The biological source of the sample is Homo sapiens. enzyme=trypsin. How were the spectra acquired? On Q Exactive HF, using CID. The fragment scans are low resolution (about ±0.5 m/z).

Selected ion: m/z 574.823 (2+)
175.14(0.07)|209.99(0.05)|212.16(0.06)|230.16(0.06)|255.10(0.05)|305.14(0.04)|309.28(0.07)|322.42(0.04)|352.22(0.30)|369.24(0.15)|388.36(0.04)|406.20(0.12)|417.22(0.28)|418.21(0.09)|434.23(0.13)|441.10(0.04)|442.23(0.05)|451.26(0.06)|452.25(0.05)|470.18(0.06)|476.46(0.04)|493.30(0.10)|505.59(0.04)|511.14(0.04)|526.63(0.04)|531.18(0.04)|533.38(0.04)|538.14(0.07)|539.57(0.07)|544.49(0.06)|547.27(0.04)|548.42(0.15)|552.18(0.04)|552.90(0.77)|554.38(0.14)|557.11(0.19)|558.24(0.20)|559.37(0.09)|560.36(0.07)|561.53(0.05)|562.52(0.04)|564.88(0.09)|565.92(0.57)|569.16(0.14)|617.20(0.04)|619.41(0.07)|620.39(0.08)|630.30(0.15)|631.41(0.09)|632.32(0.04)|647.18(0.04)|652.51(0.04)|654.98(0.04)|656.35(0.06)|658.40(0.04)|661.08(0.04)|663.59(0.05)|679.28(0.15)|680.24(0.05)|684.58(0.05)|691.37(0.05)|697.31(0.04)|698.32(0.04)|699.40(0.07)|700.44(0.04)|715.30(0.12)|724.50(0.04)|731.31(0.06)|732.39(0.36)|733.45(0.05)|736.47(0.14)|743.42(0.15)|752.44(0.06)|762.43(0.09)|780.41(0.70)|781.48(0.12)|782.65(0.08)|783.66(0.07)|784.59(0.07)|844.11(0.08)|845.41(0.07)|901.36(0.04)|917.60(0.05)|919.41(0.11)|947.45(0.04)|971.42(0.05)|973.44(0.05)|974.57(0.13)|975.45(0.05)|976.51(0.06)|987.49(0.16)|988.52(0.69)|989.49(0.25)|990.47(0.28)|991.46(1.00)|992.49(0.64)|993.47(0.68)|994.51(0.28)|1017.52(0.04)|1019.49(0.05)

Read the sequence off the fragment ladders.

The precursor m/z of 574.823 at charge 2+ translates to a neutral mass of 1147.631 Da.

In the y series, reading runs from the C-terminus and begins at water plus a proton (19.018):
y1 175.14: +156.12 = R
y3 369.24: +194.10 = maybe G + H, or P + P; order not shown
y5 656.35: +287.11 = maybe M + R, or T + W; order not shown
y6 743.42: +87.07 = S
Whole peptide (MH+) minus the last y ion: 405.22 = T with the terminal +304.21

In the b series, reading runs from the N-terminus and begins at a proton (1.007):
b1 406.20: +405.19 = T with the terminal +304.21
b2 493.30: +87.10 = S
b3 679.28: +185.98 = W
b4 780.41: +101.13 = T
b6 974.57: +194.16 = maybe G + H, or P + P; order not shown
From the last b ion to the whole peptide (MH+, less water): 156.06 = R

That gives (tmtpro)-TSWT{194.16}R; these steps do not settle the rest.

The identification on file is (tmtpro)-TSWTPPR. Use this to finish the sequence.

The gap of 194.16 is PP, calculated 194.106.
The peptide's calculated mass is 1147.631 Da.

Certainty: 95%
Annotation: 175.14 [y1], 352.22 [y3-NH3], 369.24 [y3], 406.20 [b1], 493.30 [b2], 565.92 [precursor-H2O++], 656.35 [y5], 679.28 [b3], 680.24 [b3 isotope], 743.42 [y6], 752.44 [a4], 762.43 [b4-H2O], 780.41 [b4], 781.48 [b4 isotope], 974.57 [b6], 975.45 [b6 isotope]